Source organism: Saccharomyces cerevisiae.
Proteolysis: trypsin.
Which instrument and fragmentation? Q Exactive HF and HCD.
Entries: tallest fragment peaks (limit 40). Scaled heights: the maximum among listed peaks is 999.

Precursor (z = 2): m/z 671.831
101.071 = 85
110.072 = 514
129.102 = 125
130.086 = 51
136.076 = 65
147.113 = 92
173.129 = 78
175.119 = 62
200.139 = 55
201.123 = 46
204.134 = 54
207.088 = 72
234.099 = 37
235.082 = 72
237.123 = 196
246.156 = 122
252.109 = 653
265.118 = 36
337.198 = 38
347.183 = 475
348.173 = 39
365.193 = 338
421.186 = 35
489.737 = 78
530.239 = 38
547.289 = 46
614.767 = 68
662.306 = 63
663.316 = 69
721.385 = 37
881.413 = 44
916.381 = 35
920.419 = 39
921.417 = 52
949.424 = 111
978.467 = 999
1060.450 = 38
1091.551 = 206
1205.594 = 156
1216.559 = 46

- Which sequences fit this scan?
  #1 HNIPC[Carbamidomethyl]TSTISGR (near certain, 99%)

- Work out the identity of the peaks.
  978.467 is y(9) | 252.109 is b(2) | 110.072 is Imm-H | 347.183 is b(3)-H2O | 365.193 is b(3) | 1091.551 is y(10) | 1205.594 is y(11) | 489.737 is y(9)^2 | 173.129 is int(IS-CO) | 235.082 is b(2)-NH3 | 663.316 is p-NH3^2 | 175.119 is y(1) | 201.123 is int(IS) | 881.413 is y(8) | 337.198 is a(3) | 721.385 is y(7) | 234.099 is b(2)-H2O

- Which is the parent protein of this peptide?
  Multifunctional protein URA2 (URA2, P07259), residues 326 to 337.

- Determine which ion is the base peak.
  The ion at m/z 978.467 is y(9), corresponding to the last 9 residues (PCTSTISGR), charge 1+.

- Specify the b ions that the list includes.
  b2 and b3.

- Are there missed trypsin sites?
  Missed sites: 0.